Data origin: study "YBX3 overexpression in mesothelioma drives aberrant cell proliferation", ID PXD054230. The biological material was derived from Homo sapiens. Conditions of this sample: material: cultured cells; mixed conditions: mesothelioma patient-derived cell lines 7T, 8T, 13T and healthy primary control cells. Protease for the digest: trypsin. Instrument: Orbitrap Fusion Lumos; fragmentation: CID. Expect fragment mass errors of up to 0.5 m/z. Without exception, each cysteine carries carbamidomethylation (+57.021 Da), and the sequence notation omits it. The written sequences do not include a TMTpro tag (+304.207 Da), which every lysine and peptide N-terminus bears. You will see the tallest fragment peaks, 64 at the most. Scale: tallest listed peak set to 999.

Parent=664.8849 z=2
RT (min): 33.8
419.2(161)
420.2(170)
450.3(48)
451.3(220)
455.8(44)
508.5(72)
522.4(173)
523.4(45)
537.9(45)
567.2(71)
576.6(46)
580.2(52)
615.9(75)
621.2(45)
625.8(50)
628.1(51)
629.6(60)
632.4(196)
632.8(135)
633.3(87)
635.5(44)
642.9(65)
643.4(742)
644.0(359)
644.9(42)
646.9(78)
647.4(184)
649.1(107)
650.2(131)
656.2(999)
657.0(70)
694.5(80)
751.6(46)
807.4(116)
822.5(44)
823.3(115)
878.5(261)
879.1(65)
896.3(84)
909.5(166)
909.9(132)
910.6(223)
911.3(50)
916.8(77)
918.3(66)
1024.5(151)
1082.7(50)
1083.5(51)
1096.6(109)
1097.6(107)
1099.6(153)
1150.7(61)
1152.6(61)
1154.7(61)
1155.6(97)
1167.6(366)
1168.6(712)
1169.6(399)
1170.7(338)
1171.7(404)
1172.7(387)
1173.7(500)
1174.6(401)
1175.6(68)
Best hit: NSTAEAK (possible); or NTGTEAK (unlikely); or NSETAAK (unlikely)
Different peptides fit this precursor.
Precursor neutral mass: 1327.755 Da
Fragment matches (best match):
* 419.2 = b1
* 451.3 = y1
* 455.8 = y6^2
* 522.4 = y2
* 523.4 = y2+i
* 656.2 = prec-H2O^2
* 807.4 = b5
* 878.5 = b6
* 910.6 = y6